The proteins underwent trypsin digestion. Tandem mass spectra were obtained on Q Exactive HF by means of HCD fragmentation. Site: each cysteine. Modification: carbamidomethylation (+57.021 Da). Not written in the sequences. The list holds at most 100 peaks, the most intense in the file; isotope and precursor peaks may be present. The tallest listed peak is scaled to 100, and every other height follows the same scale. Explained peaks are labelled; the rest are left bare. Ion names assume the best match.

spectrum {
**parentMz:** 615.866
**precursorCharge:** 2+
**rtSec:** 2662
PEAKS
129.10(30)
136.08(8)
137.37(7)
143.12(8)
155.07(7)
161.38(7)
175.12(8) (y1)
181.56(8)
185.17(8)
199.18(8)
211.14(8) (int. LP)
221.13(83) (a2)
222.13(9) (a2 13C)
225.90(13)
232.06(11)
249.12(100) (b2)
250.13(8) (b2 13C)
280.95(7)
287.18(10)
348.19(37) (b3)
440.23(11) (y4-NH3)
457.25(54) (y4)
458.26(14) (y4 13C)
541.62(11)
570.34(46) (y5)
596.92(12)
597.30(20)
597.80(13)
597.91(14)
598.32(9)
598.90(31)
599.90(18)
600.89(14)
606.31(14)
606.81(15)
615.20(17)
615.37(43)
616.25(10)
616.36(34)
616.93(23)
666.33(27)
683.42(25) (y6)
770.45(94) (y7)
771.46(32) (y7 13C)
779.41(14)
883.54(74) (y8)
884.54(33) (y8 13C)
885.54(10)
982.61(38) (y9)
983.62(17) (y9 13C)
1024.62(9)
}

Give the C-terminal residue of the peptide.
R, that is, arginine.

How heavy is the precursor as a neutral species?
1229.717 Da, obtained as 2 × (m/z − 1.00728).

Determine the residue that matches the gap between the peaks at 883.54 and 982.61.
The spacing of 99.07 matches valine (V), whose residue mass is 99.07.

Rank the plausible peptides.
- TFVLSLLPQGR, confident, 99%